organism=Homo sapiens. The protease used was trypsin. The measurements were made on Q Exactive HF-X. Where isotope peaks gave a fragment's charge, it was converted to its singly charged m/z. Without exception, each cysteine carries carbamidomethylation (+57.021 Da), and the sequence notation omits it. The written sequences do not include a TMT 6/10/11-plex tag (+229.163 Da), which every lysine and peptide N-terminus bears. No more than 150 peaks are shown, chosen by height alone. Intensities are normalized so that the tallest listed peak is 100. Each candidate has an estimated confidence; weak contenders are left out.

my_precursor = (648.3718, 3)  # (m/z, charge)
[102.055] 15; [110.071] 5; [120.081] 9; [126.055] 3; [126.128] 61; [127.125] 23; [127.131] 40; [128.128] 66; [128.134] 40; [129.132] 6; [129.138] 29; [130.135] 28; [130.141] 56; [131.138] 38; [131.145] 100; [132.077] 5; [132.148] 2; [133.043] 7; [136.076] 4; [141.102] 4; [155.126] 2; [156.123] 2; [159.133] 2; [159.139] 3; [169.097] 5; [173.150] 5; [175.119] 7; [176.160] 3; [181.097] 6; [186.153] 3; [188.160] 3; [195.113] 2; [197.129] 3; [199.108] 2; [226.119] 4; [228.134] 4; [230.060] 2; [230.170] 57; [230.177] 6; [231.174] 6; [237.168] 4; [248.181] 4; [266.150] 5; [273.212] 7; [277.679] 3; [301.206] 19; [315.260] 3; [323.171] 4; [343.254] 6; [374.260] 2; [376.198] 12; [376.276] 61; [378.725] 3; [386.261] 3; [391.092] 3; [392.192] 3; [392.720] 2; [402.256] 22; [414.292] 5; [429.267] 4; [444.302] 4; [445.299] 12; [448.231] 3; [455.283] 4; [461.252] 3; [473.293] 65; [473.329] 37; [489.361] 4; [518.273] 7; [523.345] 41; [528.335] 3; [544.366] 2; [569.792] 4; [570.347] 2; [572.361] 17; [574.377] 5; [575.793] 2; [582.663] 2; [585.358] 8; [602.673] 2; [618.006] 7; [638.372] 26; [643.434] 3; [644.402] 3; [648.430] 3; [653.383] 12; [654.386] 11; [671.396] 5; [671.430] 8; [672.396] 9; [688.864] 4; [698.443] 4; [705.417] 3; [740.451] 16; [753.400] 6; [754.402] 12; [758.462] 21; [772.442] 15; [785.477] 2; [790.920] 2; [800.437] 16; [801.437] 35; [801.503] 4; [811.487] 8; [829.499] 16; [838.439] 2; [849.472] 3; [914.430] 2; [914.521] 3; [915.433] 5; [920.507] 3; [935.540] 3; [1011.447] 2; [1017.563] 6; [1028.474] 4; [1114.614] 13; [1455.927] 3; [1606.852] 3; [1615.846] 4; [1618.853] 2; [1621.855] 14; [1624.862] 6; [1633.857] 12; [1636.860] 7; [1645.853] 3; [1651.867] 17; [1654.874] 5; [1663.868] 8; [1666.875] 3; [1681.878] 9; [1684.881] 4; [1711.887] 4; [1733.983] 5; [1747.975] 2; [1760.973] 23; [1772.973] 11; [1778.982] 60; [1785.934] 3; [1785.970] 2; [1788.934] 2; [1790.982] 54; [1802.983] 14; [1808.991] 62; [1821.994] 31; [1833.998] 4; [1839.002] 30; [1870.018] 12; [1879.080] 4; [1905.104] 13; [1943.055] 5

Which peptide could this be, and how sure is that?
ITQVSAPPAGSMTPK (prob. 99%)

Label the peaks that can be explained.
126.13 tag reporter, 127.13 tag reporter, 127.13 tag reporter, 128.13 tag reporter, 128.13 tag reporter, 129.13 tag reporter, 129.14 tag reporter, 130.14 tag reporter, 130.14 tag reporter, 131.14 tag reporter, 131.15 tag reporter, 132.15 tag reporter M+1, 230.17 tag ion, 231.17 tag ion M+1, 237.17 y2 2+, 315.26 a1, 343.25 b1, 376.28 y1, 444.30 b2, 473.33 y2, 544.37 a3, 572.36 b3, 574.38 y3, 643.43 a4, 671.43 b4, 705.42 y4, 740.45 b5-H2O, 758.46 b5, 801.50 a6, 811.49 b6-H2O, 829.50 b6, 849.47 y6, 920.51 y7, 1017.56 y8, 1114.61 y9

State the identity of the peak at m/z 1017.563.
The signal at m/z 1017.563 corresponds to y8, namely the last 8 residues (PAGSMTPK), charge 1+.